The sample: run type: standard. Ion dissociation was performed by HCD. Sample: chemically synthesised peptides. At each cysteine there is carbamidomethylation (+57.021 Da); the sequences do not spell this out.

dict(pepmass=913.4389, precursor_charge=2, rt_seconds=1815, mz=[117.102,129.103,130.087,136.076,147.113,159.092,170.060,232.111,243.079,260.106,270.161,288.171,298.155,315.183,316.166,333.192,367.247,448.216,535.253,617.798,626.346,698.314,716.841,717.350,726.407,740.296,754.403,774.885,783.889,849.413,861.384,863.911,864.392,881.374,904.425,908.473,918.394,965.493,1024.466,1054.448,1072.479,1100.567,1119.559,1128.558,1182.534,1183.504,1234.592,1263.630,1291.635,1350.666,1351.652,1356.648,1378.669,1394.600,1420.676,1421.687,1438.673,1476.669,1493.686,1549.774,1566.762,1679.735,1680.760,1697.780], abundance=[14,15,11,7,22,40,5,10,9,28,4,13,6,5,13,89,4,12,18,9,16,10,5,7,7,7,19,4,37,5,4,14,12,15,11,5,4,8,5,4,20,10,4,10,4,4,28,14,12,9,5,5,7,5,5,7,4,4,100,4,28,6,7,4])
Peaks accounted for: y1-H2O at 129.103, y1-NH3 at 130.087, imm Y at 136.076, y1 at 147.113, imm W at 159.092, a2 at 232.111, b2 at 260.106, y2-H2O at 315.183, y2-NH3 at 316.166, y2 at 333.192, internal PIR at 367.247, y3 at 448.216, y4 at 535.253, b5 at 626.346, y5 at 698.314, a6 at 726.407, b6 at 754.403, y13-H2O 2+ at 774.885, y13 2+ at 783.889, y6 at 861.384, y14 2+ at 863.911, prec-H2O 2+ at 904.425, b8 at 908.473, y7 at 918.394, b9 at 965.493, y9-H2O at 1054.448, y9 at 1072.479, a10 at 1100.567, b10 at 1128.558, y10-H2O at 1182.534, y10-NH3 at 1183.504, a11 at 1263.630, b11 at 1291.635, a12 at 1350.666, y11 at 1356.648, b12 at 1378.669, b13-NH3 at 1476.669, b13 at 1493.686, y13-NH3 at 1549.774, y13 at 1566.762, b14 at 1679.735
Top hit: VCPIRQPGGYYSDWK
Posterior probability: 99%
Modified residues: only the fixed ones
Formula: C83H120N22O23S
Theoretical neutral mass: 1824.8617 Da
Cleavages seen: 12 of 14
Observed mass: 1824.863 Da